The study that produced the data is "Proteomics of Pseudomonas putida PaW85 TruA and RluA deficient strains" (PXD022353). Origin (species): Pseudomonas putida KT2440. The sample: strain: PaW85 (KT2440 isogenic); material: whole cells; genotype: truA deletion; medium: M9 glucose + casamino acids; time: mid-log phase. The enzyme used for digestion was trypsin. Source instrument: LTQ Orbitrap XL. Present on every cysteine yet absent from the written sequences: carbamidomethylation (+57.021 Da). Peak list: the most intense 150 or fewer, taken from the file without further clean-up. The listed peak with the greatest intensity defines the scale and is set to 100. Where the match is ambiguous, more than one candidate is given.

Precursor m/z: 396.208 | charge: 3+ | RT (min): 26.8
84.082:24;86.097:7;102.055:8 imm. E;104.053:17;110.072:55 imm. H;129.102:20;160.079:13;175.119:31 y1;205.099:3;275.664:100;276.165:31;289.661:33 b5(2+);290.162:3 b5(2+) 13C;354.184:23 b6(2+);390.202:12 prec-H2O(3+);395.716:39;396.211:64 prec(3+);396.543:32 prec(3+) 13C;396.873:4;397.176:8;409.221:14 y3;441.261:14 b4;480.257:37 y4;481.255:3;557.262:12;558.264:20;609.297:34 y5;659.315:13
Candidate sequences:
1. VRNAHEAYAR 0.99
Elemental formula: C50H79N19O15
Share of listed intensity explained: 53%
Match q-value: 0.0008
Protein's organism: Pseudomonas putida
Residues the ladder does not order: V1-A4, Y8-A9